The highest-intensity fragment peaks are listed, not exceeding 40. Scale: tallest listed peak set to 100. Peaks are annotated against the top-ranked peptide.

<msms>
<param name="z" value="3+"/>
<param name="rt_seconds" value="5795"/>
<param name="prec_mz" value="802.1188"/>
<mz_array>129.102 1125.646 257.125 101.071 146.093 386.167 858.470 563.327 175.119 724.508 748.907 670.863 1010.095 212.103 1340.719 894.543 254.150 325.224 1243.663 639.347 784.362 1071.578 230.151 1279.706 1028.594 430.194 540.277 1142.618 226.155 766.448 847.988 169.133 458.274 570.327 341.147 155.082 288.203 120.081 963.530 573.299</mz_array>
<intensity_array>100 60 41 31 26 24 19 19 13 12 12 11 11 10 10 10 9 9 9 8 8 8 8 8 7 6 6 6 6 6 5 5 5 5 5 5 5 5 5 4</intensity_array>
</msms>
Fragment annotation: 101.071 is a1; 155.082 is int. GP; 175.119 is y1; 226.155 is int. KP; 230.151 is int. TK; 254.150 is int. GPV; 257.125 is b2; 288.203 is y2; 325.224 is int. PVK; 386.167 is b3; 563.327 is y10²⁺; 724.508 is y6; 847.988 is y16²⁺; 963.530 is b9; 1010.095 is y19²⁺; 1028.594 is y9; 1125.646 is y10; 1279.706 is b12
Shortlist: {"(+57.02)-AQEPVKGPVSTKPGSC(+57.02)PIILIR": "35%"}
Neutral mass: 2403.335 Da

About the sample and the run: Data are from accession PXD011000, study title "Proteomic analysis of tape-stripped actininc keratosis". The material is from Homo sapiens. The sample: material: skin stratum corneum (tape strip); clinical group: actinic keratosis lesion. Enzyme used for proteolysis: trypsin. Fragmentation by HCD; spectra measured on Q Exactive.